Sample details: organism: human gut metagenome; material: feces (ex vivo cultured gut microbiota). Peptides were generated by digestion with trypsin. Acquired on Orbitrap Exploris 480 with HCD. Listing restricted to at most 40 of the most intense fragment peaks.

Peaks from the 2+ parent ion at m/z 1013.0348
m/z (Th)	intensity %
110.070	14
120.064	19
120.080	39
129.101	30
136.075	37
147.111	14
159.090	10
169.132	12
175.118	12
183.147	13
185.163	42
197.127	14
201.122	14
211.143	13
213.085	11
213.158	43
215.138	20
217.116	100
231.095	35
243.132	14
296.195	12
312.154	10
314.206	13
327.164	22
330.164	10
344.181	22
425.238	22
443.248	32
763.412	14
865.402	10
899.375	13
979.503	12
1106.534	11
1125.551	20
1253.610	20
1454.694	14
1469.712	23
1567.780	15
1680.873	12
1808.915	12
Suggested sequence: IVTEIFDEVAEAHLIQPT (0.99)
Elemental formula: C92H145N21O30
Calculated mass: 2024.0466 Da
Error: +4.2 ppm
Intensity explained: 71%
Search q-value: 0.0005
Neutral mass: 2024.055 Da
Specificity: one end was not made by the enzyme
Labelled peaks: 120.064 (y1), 217.116 (y2), 979.503 (y9), 1469.712 (y13), 213.158 (b2), 314.206 (b3), 443.248 (b4), 1454.694 (b13), 1567.780 (b14), 1680.873 (b15), 1808.915 (b16), 327.164 (y3-H2O), 296.195 (b3-H2O), 425.238 (b4-H2O), 185.163 (a2), 201.122 (VT internal), 213.085 (TE-H2O internal), 215.138 (EI-CO internal), 231.095 (TE internal), 243.132 (EI internal), 312.154 (VTE-H2O internal), 330.164 (VTE internal), 344.181 (TEI internal), 110.070 (imm H), 120.080 (imm F)